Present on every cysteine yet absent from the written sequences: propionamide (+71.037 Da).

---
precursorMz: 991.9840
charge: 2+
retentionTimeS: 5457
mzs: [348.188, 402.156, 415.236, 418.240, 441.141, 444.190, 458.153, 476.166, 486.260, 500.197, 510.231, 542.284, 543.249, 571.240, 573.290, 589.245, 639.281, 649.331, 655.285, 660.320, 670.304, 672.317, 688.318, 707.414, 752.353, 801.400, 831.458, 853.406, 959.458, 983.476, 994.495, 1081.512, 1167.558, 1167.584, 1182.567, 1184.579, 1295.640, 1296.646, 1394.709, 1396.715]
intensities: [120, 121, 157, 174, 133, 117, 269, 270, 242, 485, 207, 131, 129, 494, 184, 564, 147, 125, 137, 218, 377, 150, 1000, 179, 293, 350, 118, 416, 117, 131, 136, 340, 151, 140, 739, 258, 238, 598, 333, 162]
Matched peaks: b(5)-H2O at 458.15; b(5) at 476.17; y(4) at 510.23; b(6)-H2O at 571.24; b(6) at 589.25; y(5) at 639.28; a(7) at 660.32; b(7)-H2O at 670.30; b(7) at 688.32; y(6) at 752.35; b(8) at 801.40; y(7) at 853.41; precursor-NH3++ at 983.48; y(9) at 1081.51; y(10) at 1182.57; y(11) at 1295.64; y(12) at 1394.71
Hits: {"DSDASLVITDLTLEDYGR": "99%"}
Molecular formula: C84H135N21O34
Error: +2.7 ppm
Species: Homo sapiens
Cleavage: one end was not made by the enzyme

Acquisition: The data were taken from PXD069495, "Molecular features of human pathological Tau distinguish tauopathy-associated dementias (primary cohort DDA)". Sample: Homo sapiens. Cortex homogenised, sarkosyl-insoluble fraction isolated by ultracentrifugation, FASP trypsin digestion with acrylamide alkylation, C18 desalting; nanoElute C18 90 min gradient on timsTOF Pro in DDA-PASEF mode. Sample conditions: material: cerebral cortex; clinical group: Alzheimer disease; extract: sarkosyl-insoluble fraction. The enzyme used for digestion was trypsin. The mass spectrometer was timsTOF Pro.